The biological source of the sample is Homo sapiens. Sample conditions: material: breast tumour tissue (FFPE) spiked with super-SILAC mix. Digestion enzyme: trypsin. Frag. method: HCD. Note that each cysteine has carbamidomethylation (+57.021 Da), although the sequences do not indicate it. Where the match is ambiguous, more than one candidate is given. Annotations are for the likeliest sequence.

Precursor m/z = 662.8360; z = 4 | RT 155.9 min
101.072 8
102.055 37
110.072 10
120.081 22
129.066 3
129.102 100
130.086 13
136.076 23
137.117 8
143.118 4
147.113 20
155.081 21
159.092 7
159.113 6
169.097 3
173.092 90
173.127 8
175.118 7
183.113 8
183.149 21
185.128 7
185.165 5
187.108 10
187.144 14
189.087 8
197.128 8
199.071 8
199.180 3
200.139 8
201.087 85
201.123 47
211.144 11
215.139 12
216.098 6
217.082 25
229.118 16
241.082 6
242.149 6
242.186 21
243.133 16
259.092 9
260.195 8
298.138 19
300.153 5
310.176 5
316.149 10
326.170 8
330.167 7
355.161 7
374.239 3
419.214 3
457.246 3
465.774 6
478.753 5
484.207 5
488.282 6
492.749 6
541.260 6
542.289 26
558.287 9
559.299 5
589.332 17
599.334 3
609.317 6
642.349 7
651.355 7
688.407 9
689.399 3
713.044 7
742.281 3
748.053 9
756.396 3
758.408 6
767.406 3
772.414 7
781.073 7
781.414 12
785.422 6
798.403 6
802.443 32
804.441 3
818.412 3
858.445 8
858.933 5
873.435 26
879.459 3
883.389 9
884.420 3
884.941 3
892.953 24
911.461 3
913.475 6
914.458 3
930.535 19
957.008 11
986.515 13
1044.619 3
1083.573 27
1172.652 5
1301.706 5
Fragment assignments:
- E immonium, 102.055
- y1-H2O, 129.102
- y1-NH3, 130.086
- y1, 147.113
- a2, 173.092
- b2, 201.087
- y2-H2O, 242.186
- y2, 260.195
- SEL internal, 330.167
- y3, 374.239
- y8^2, 465.774
- y4, 488.282
- y14^3, 558.287
- y5, 589.332
- y11-H2O^2, 642.349
- y11^2, 651.355
- y6, 688.407
- y13^2, 772.414
- y7-NH3, 785.422
- y7, 802.443
- y8, 930.535
- y10, 1172.652
- y11, 1301.706
First choice: AELAESKCSELEEELKNVTNNLK
Conf.: 99%
Molecular formula: C110H186N30O43S
Explained intensity: 42%
Backbone bonds with an ion: 13 of 22
From protein: Tropomyosin alpha-3 chain (TPM3, P06753)
Position in protein: 184-206
Organism: Homo sapiens
Observed mass: 2647.315 Da